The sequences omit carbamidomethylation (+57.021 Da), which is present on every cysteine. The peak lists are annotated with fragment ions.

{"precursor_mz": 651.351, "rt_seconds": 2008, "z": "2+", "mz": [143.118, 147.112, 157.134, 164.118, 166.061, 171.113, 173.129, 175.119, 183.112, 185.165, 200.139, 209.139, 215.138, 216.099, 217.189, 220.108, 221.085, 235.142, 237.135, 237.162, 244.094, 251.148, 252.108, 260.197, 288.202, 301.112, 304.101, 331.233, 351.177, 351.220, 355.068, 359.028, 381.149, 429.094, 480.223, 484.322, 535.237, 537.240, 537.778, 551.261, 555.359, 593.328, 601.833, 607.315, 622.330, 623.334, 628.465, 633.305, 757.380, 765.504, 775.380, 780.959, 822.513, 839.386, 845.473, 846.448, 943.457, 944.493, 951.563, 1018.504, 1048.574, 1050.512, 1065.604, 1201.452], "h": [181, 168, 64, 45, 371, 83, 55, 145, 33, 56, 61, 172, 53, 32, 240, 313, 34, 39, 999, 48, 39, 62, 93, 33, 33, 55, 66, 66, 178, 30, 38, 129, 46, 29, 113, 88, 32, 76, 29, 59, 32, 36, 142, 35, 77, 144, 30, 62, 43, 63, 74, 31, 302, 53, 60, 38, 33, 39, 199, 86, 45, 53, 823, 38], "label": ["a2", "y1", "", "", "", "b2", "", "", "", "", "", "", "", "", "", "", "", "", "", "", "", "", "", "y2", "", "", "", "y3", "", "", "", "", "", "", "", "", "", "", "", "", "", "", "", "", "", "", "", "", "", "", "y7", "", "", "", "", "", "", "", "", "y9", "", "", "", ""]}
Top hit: GILDKEEADAIK
Match probability: 90%
Modifications: none
Chemical formula: C56H96N14O21
Theoretical neutral mass: 1300.6874 Da
Matched intensity: 10%
Bond coverage: 6 of 11
Observed mass: 1300.687 Da
Residues the ladder does not order: G1-I2, D4-K5, E6-D9
Probable second peptide in the scan: VHNEGLPAPIVR [z=2] - y1 (175.119), b2 (237.135), b3 (351.177), b4 (480.223), y4 (484.322), b5 (537.240), y5 (555.359), y8 (822.513), y9 (951.563), y10 (1065.604)

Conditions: Sample: Bos taurus. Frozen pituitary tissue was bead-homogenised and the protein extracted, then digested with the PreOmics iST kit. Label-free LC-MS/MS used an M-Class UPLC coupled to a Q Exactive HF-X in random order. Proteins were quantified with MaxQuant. The sample: material: anterior pituitary; time: 21 weeks of age. Proteolytic enzyme: trypsin. Fragmented using HCD.